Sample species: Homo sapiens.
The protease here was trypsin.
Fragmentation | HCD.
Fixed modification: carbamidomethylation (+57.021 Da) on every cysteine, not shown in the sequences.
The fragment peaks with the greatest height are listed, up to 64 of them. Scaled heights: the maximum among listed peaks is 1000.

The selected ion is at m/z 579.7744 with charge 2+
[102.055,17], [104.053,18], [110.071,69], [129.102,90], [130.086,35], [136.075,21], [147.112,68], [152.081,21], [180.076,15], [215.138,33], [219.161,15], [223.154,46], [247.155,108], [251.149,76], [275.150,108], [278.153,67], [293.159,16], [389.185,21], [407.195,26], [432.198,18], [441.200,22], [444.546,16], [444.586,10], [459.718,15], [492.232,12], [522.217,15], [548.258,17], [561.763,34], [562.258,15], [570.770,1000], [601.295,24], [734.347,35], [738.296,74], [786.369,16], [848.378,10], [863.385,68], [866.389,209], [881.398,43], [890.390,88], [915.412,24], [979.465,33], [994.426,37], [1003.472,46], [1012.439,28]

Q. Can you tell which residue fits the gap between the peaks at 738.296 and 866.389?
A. That is a gap of 128.093, so it matches lysine (K) (residue mass 128.095).

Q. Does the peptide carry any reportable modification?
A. Yes, acetylation on the N-terminus.

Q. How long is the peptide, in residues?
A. 9 residues in total.

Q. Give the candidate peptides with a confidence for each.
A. [+42.0106]-HLKSEDEMK, almost certain, 99%

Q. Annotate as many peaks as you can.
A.
102.055  Imm-E
104.053  Imm-M
110.071  Imm-H
129.102  y1-18
130.086  y1-17
147.112  y1
152.081  a1
180.076  b1
275.150  b2-18
278.153  y2
293.159  b2
389.185  y3-18
407.195  y3
432.198  b7-18^2
441.200  b7^2
522.217  y4
570.770  precursor-18^2
734.347  b6-18
738.296  y6
848.378  y7-18
863.385  b7-18
866.389  y7
881.398  b7
979.465  y8
994.426  b8-18
1012.439  b8

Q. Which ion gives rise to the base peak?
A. m/z 570.770 = precursor-18^2; the whole peptide after loss of water.

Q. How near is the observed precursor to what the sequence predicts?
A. The error is -3.8 ppm, given a calculated m/z of 579.7766.

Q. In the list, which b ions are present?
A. b1, b2, b7 and b8.

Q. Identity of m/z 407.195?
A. m/z 407.195 is labelled y3, which refers to the last 3 residues (EMK), charge 1+.